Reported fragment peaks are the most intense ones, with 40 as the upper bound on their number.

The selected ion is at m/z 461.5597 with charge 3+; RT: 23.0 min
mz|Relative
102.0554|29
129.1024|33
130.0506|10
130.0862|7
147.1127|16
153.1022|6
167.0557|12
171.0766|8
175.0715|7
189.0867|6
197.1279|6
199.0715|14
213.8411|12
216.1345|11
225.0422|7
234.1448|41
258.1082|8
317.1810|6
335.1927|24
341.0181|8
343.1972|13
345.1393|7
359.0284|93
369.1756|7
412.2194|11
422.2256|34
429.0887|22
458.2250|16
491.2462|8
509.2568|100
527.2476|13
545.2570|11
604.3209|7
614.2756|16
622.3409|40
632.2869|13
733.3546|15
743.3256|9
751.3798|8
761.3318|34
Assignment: KVDDSSELSSTSK
Assignment confidence: 99%
Mods: none | Chemical formula: C55H95N15O26 | Mass error: +0.0 ppm | Explained intensity: 67% | Cleavages seen: 10 of 12 | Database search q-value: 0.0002 | Protein: Medium-wave-sensitive opsin 1 (Opn1mw, O35599) | Residues: 335-347 | Neutral mass: 1381.657 Da | Order not shown by the fragments: K1-D3
Fragment matches:
| m/z | ion |
|---|---|
| 102.0554 | imm E |
| 129.1024 | y1-H2O |
| 130.0862 | y1-NH3 |
| 147.1127 | y1 |
| 171.0766 | int ST-H2O |
| 175.0715 | int SS |
| 189.0867 | int ST |
| 216.1345 | y2-H2O |
| 234.1448 | y2 |
| 317.1810 | y3-H2O |
| 335.1927 | y3 |
| 343.1972 | b3 |
| 422.2256 | y4 |
| 458.2250 | b4 |
| 491.2462 | y5-H2O |
| 509.2568 | y5 |
| 527.2476 | b5-H2O |
| 545.2570 | b5 |
| 614.2756 | b6-H2O |
| 622.3409 | y6 |
| 632.2869 | b6 |
| 743.3256 | b7-H2O |
| 751.3798 | y7 |
| 761.3318 | b7 |

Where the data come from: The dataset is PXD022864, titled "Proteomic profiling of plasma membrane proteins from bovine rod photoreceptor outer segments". The study's record names Bos taurus and Mus musculus. Conditions of this sample: material: retina serial section; section number: 1. Peptides were generated by digestion with trypsin. Fragmentation by HCD; spectra measured on Q Exactive HF.